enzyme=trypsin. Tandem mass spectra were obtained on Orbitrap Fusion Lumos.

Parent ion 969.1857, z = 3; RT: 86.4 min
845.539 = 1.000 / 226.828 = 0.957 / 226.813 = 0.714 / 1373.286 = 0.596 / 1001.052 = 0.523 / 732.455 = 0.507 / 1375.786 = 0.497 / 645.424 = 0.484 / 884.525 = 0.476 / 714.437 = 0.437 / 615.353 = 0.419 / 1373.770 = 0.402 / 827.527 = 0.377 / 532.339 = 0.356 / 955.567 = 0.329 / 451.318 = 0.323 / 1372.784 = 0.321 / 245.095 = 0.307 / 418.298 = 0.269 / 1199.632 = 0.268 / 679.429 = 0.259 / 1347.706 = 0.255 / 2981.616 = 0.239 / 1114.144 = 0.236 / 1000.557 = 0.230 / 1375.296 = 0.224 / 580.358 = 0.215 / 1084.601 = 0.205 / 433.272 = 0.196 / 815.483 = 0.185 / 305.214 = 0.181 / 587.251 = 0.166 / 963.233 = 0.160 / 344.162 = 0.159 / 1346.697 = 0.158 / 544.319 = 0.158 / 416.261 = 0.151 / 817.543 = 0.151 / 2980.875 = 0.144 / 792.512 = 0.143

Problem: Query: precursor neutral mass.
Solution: It is 2904.535 Da, since (m/z − 1.00728) × 3 gives that value.

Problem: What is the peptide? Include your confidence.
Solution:
1) (tmtpro)-QVISLPM(ox)VNEQFDEAGLVAQLQR (confidence 0.99)

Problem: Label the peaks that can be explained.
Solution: 245.095 [internal PM(ox)], 305.214 [tag ion], 344.162 [internal PM(ox)V], 416.261 [y3], 433.272 [b1], 532.339 [b2], 544.319 [y4], 587.251 [internal PM(ox)VNE], 615.353 [y5], 645.424 [b3], 732.455 [b4], 817.543 [a5], 827.527 [b5-H2O], 845.539 [b5], 884.525 [y8], 955.567 [y9], 1084.601 [y10], 1199.632 [y11], 1346.697 [y12], 1347.706 [y12 isotope]

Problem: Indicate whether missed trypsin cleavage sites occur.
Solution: Missed sites: 0.

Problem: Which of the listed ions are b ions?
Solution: b1, b2, b3, b4 and b5.